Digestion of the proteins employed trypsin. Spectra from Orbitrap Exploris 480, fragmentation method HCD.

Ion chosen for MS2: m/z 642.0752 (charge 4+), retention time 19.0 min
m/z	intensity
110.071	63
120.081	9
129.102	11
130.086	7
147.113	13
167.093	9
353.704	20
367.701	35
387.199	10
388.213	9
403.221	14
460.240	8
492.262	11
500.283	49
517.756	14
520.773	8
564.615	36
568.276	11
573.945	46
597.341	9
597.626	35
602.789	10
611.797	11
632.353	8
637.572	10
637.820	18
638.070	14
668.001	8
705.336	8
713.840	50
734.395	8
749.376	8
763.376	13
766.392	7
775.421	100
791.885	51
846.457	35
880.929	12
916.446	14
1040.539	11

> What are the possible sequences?
RTEIPHANDTSFGVGHAPLSTTEK, 99%

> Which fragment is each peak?
110.071 is imm. H | 120.081 is imm. F | 129.102 is y1-H2O | 130.086 is y1-NH3 | 147.113 is y1 | 367.701 is b6(2+) | 387.199 is b3 | 388.213 is y7(2+) | 403.221 is b7(2+) | 460.240 is b8(2+) | 492.262 is y9(2+) | 500.283 is b4 | 517.756 is b9(2+) | 520.773 is y10(2+) | 568.276 is b10(2+) | 573.945 is b16(3+) | 597.341 is b5 | 597.626 is b17(3+) | 602.789 is b11-H2O(2+) | 611.797 is b11(2+) | 637.572 is parent-H2O(4+) | 637.820 is parent-NH3(4+) | 638.070 is parent-NH3(4+) isotope | 713.840 is b13(2+) | 734.395 is b6 | 763.376 is b14(2+) | 766.392 is y15(2+) | 775.421 is y7 | 791.885 is b15(2+) | 846.457 is y8 | 880.929 is y17(2+) | 916.446 is y18(2+) | 1040.539 is y10

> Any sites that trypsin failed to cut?
1 skipped, after R1.